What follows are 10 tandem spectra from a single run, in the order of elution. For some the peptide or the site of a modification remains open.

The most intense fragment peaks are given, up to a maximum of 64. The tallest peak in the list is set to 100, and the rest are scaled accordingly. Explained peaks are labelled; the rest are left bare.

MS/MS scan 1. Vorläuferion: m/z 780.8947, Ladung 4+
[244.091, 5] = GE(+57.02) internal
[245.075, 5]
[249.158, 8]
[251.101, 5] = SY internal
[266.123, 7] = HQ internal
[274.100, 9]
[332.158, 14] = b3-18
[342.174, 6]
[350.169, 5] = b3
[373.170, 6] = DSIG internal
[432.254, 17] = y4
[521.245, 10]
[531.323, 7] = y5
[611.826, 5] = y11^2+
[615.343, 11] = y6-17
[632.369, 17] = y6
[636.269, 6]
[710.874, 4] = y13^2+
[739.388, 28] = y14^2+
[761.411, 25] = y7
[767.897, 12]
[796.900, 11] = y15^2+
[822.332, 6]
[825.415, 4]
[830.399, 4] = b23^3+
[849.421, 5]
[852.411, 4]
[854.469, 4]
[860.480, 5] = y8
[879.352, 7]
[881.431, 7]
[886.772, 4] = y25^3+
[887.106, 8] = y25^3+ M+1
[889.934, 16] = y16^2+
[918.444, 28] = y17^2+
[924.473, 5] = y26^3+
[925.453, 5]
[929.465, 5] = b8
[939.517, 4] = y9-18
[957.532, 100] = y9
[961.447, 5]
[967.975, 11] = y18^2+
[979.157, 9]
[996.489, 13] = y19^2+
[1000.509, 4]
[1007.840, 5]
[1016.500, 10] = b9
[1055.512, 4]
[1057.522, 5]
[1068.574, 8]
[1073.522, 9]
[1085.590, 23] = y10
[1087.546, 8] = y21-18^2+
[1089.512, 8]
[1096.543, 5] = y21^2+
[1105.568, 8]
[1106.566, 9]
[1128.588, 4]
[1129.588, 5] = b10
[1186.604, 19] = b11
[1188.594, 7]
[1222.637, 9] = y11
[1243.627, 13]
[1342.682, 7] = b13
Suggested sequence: VSYILTHDSIGVGE(+57.02)DGPTHQPVETVSGLR - 35%; or VSYILTHDSIGVGED(+57.02)GPTHQPVETVSGLR - 25%; or something else - 40%
Localization is not certain.
Precursor neutral mass: 3119.550 Da

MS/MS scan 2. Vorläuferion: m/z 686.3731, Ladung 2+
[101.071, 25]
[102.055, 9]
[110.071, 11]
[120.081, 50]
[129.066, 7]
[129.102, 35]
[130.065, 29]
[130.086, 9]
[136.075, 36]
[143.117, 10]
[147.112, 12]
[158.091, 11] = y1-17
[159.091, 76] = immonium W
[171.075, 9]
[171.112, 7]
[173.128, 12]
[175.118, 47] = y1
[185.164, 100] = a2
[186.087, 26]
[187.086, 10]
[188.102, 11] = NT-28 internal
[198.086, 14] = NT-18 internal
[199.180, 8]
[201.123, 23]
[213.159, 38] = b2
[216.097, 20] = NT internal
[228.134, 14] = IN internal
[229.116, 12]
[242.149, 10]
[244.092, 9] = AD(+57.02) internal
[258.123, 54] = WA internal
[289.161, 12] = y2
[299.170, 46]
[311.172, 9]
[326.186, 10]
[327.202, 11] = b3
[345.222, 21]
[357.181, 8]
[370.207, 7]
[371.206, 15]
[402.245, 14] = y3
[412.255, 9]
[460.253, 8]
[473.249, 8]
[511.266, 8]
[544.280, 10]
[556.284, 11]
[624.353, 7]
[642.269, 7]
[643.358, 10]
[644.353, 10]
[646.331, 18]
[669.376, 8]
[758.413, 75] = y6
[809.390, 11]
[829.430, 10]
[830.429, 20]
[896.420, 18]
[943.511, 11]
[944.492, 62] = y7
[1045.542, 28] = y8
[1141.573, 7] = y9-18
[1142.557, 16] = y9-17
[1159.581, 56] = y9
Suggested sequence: VINTWAD(+57.02)IINR - 70%; or something else - 30%
Precursor neutral mass: 1370.732 Da

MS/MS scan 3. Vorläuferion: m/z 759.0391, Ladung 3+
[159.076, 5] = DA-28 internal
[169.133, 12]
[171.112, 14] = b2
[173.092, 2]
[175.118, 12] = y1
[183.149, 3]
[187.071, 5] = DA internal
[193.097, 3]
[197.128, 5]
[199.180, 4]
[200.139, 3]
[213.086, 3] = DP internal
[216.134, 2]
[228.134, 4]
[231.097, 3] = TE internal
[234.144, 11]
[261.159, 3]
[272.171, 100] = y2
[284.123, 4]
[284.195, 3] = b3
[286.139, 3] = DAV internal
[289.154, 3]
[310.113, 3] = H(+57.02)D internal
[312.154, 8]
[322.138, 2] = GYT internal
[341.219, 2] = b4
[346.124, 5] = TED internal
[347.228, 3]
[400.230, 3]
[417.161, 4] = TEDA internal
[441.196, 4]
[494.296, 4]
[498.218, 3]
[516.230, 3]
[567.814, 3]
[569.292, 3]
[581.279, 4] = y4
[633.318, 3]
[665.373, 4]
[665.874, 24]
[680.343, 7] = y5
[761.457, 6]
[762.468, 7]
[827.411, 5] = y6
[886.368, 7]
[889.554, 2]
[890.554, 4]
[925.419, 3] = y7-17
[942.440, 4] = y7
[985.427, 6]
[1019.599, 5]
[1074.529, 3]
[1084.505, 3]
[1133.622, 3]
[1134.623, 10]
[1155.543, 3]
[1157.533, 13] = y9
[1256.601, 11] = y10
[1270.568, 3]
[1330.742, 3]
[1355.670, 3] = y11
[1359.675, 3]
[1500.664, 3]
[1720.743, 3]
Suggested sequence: GILGYTEDAVVSQDFVH(+57.02)DPR - 50%; or GILGYTEDAVVSQDFVHD(+57.02)PR - 25%; or something else - 25%
Localization is not certain.
Precursor neutral mass: 2274.095 Da

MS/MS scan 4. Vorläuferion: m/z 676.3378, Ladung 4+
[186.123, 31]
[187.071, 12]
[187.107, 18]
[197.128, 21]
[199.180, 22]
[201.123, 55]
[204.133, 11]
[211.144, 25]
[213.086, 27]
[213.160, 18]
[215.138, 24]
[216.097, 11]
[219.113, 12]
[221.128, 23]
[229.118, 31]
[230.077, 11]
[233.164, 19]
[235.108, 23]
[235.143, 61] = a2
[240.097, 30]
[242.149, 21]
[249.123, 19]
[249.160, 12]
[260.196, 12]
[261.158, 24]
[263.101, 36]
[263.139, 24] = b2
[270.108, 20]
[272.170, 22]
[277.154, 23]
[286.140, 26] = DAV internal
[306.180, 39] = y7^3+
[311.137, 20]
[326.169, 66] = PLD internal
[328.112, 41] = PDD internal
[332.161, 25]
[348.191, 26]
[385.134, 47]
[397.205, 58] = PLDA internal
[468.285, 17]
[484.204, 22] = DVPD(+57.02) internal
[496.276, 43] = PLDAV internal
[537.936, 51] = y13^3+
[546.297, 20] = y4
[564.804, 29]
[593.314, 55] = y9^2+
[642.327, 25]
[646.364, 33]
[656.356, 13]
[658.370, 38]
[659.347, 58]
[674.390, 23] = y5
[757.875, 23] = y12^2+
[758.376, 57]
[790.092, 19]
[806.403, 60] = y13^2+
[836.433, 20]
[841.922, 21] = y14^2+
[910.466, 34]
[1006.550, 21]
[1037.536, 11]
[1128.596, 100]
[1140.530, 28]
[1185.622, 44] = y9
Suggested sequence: VYPLDAVFDAPDDVPD(+57.02)EIKENKR - 15%; or VYPLDAVFDAPDDVPDE(+57.02)IKENKR - 15%; or something else - 70%
Localization is not certain.
Precursor neutral mass: 2701.322 Da

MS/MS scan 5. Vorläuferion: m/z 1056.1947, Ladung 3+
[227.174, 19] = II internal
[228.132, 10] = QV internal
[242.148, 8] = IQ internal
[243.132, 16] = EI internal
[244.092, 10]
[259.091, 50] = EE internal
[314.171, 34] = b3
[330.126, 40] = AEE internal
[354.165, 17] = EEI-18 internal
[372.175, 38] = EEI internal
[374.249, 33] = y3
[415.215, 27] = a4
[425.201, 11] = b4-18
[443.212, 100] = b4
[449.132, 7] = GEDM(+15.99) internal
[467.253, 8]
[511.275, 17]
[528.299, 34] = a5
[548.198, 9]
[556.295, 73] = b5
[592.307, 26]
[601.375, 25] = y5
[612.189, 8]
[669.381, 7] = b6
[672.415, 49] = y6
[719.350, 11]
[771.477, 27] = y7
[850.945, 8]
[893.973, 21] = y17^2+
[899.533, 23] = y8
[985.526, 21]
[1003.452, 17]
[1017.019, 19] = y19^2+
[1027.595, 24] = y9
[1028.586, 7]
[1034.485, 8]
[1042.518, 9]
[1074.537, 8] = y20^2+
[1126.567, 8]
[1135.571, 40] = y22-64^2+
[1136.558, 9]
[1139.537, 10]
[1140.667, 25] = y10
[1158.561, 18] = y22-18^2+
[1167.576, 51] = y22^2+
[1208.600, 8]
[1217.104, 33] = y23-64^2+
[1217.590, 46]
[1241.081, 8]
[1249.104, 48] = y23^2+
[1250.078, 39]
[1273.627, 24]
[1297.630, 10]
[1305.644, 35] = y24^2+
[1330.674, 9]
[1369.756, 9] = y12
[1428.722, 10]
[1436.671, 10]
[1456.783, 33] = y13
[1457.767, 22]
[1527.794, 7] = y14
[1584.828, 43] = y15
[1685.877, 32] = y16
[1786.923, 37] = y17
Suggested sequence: LAEEIIYGEDM(+15.99)VTTGASNDIQQVANIAKR at M+1 - 99%
Modified residues: oxidation on M11 | Formula: C134H221N37O49S | Matched intensity: 75% | Bond coverage: 20 of 28 | Precursor neutral mass: 3165.562 Da (M+1 peak)

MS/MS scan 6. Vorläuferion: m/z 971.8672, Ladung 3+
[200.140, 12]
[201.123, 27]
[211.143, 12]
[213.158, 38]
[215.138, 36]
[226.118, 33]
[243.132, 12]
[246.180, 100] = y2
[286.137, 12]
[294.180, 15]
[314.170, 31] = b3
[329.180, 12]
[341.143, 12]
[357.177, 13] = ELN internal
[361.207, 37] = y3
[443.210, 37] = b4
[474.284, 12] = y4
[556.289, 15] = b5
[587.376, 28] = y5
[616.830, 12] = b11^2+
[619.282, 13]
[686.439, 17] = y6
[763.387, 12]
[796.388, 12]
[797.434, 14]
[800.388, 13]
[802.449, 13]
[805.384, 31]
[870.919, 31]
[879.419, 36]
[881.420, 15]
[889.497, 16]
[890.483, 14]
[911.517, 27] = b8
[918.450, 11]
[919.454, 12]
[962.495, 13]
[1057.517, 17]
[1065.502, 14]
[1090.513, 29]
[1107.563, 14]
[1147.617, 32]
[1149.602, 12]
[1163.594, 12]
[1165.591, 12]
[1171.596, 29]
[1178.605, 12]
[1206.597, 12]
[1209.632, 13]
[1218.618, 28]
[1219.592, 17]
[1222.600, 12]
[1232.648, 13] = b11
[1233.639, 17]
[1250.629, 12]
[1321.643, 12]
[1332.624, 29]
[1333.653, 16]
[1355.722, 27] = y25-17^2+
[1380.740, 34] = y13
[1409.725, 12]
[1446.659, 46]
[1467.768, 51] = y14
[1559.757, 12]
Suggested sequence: LAEELNKLGYTLVSGGTDNHLVLIDVK at M+2 - 90%
Modified residues: none | Formula: C130H215N33O42 | Matched intensity: 33% | Bond coverage: 12 of 26 | Precursor neutral mass: 2912.580 Da (M+2 peak)

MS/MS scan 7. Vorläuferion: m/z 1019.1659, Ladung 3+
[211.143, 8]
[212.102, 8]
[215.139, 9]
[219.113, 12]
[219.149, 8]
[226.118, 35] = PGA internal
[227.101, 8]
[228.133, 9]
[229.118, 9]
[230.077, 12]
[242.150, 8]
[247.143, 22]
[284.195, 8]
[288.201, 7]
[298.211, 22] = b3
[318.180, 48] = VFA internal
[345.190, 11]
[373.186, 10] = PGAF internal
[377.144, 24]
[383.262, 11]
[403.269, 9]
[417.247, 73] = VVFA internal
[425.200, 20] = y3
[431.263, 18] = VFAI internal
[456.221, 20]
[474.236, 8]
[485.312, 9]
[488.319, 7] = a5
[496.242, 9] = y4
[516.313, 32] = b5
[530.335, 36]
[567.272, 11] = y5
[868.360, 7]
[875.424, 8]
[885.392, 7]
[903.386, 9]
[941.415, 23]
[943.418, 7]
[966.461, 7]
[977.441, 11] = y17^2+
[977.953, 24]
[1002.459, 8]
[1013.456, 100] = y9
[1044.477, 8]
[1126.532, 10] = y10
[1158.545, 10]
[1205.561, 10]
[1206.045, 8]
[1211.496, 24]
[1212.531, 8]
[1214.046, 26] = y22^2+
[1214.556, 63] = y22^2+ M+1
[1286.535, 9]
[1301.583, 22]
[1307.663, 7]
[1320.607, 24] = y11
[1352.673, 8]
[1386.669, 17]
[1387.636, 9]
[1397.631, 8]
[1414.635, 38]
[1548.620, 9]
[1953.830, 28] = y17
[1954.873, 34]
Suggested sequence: VVVFAIPGAFTPTC(+57.02)SSTH(+57.02)LPGYEAAYDK - 40%; or something else - 60%
Precursor neutral mass: 3054.476 Da

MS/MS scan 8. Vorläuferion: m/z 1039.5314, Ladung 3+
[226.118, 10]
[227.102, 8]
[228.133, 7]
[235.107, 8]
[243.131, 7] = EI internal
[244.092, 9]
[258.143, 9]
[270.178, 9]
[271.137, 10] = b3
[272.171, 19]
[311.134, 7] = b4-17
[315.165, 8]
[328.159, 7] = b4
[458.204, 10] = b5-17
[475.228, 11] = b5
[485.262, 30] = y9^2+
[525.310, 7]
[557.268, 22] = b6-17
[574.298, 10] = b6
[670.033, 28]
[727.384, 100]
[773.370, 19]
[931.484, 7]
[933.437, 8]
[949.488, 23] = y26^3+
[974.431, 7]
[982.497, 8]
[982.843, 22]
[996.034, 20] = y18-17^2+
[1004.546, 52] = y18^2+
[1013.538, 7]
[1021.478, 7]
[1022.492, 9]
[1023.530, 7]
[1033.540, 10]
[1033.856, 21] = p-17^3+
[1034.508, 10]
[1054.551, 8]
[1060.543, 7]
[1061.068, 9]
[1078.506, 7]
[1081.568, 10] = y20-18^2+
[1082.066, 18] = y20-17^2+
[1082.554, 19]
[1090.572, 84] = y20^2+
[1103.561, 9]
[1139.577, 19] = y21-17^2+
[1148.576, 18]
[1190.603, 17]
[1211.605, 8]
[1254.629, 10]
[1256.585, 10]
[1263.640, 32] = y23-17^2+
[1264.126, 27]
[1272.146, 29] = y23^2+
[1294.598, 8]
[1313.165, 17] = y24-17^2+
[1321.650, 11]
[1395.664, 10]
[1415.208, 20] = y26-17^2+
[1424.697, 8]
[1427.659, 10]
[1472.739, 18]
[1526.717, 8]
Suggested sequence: GNVGFVFTN(+0.98)GDLGEIREVLESNTRPAPAR - 90%
Modified residues: deamidation on N9 | Formula: C135H214N40O45 | Matched intensity: 45% | Bond coverage: 7 of 28 | Precursor neutral mass: 3115.572 Da

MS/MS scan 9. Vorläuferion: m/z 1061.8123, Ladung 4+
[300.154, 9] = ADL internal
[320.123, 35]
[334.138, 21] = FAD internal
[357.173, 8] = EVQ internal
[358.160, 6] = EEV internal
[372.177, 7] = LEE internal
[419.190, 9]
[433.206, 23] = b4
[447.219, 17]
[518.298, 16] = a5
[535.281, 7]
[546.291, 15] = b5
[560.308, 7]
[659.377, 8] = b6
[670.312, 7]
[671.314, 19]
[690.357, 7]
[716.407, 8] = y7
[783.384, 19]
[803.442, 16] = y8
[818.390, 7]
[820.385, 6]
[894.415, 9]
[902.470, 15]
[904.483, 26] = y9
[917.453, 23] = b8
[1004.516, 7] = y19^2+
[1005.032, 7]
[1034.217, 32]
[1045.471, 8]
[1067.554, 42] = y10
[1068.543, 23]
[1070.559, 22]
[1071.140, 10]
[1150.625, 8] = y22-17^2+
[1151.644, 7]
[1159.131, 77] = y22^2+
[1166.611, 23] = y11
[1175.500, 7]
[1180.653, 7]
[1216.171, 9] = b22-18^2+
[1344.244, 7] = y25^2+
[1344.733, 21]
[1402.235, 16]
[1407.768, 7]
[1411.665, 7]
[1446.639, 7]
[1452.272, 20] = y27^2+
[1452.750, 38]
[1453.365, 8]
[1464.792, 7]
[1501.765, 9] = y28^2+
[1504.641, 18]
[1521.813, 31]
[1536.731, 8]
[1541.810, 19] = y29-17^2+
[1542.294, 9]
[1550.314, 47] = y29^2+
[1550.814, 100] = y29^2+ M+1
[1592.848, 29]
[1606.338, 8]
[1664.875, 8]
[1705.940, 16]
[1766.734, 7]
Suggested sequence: VFADLLEEVQPVTDEQIPVLGRDDLATIVYTSGTTGRPK at M+1 - 85%; or something else - 15%
Modified residues: none | Formula: C188H304N48O63 | Matched intensity: 51% | Bond coverage: 15 of 38 | Precursor neutral mass: 4243.220 Da (M+1 peak)

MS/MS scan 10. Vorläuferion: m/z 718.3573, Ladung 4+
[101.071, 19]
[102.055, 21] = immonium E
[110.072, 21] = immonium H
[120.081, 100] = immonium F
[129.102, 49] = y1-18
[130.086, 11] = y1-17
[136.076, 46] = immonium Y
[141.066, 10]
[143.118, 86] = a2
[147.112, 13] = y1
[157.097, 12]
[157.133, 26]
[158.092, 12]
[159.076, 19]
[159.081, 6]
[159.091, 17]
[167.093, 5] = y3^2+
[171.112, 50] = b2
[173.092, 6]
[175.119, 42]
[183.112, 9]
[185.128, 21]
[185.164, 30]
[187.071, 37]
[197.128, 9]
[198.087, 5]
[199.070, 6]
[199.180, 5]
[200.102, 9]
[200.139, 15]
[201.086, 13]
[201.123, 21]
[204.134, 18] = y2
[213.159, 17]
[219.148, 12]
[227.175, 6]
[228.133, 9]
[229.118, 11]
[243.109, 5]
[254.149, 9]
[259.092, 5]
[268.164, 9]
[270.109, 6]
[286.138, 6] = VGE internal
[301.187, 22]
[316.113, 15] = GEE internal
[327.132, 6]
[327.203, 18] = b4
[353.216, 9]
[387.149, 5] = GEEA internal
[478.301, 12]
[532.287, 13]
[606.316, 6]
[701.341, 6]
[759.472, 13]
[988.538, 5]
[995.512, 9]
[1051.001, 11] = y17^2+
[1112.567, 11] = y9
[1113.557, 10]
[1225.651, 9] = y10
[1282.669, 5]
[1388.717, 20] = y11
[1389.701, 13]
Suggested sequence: AVVGEEALSMEDHLYLSFLERFEGK at M+1 - 90%
Modified residues: none | Formula: C129H197N31O41S | Matched intensity: 47% | Bond coverage: 9 of 24 | Precursor neutral mass: 2869.400 Da (M+1 peak)

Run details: The sample under study is from Phaeodactylum tricornutum. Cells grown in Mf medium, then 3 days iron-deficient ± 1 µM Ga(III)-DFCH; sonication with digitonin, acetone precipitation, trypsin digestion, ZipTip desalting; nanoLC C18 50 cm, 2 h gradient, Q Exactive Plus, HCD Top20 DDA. Sample details: material: cells. Digestion: trypsin. The mass spectrometer used for acquisition was Q Exactive Plus.